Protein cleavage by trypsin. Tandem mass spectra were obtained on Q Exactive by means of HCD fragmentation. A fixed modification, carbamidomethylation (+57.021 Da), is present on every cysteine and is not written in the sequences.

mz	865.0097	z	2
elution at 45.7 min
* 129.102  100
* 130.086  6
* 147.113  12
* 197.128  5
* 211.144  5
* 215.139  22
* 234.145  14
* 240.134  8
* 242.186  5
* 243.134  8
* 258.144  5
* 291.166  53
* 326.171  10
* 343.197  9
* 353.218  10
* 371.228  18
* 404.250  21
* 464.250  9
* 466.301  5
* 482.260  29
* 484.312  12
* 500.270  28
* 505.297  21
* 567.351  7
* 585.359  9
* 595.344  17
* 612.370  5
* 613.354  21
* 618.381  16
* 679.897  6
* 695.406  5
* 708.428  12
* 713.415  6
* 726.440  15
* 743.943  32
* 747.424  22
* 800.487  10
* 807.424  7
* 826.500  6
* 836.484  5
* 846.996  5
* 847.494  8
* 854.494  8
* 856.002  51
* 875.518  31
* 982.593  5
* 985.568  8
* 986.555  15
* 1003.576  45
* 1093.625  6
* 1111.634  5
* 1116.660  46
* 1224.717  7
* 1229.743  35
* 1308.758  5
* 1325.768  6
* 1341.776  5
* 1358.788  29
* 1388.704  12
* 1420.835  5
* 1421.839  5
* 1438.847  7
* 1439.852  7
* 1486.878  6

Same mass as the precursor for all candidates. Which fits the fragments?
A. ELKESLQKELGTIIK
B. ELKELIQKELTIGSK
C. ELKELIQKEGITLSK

B - ELKELIQKELTIGSK.

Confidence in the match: 0.99
Identified fragments: y1-H2O+ (129.102); y3+ (291.166); precursor-H2O++ (856.002); y10+ (1116.660); y9+ (1003.576); y11+ (1229.743); y13++ (743.943); y8+ (875.518); b4-H2O+ (482.260); y12+ (1358.788); b4+ (500.270); y7+ (747.424); a2+ (215.139); b5+ (613.354); y4+ (404.250); y5+ (505.297); b3+ (371.228); b5-H2O+ (595.344); y6+ (618.381); b6+ (726.440); y9-NH3+ (986.555); y2+ (234.145); int. LKEL (484.312); b6-H2O+ (708.428); y1+ (147.113); y14++ (800.487); b3-H2O+ (353.218); a5+ (585.359); b2+ (243.134); y9-H2O+ (985.568); b7+ (854.494); int. KE-H2O (240.134); b12+ 13C (1439.852); b12+ (1438.847); b10+ (1224.717); b9-H2O+ (1093.625); a7+ (826.500); y13+ (1486.878); b11+ (1325.768); y12++ (679.897); y1-NH3+ (130.086); b9+ (1111.634); b8+ (982.593); b7-H2O+ (836.484); b12-H2O+ 13C (1421.839); b12-H2O+ (1420.835); int. LK (242.186); int. KE (258.144)